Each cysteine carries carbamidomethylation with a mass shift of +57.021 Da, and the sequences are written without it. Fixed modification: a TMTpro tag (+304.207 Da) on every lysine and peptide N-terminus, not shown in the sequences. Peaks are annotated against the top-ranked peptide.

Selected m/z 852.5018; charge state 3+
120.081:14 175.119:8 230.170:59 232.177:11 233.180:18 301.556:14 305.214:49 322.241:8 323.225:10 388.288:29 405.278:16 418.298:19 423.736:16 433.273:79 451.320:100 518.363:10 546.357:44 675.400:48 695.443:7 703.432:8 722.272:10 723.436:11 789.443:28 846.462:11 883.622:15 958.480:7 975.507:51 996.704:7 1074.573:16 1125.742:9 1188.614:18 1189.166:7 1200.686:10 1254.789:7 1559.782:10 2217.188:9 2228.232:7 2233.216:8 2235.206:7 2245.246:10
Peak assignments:
- 451.320: y1
- 883.622: y2
- 996.704: y3
- 1125.742: y4
- 1254.789: y5
- 433.273: b1
- 546.357: b2
- 675.400: b3
- 789.443: b4
- 846.462: b5
- 975.507: b6
- 1074.573: b7
- 1188.614: b8
- 1559.782: b11
- 958.480: b6-17
- 405.278: a1
- 518.363: a2
- 305.214: whole tag
Putative peptide: QLENGEVNIEELKK
Match confidence: near certain, 99%
Could also be: none
Elemental formula: C94[13C]21H194N22[15N]6O35 | Error: +1.9 ppm | Matched intensity: 64% | Species: Rattus norvegicus

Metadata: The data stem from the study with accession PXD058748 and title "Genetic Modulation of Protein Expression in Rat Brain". Sample origin: Rattus norvegicus. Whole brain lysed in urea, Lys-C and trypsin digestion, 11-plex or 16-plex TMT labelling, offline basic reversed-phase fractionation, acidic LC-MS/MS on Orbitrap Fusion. The sample: material: whole brain. The proteins were cleaved with trypsin. Instrument: Orbitrap Fusion; fragmentation: HCD.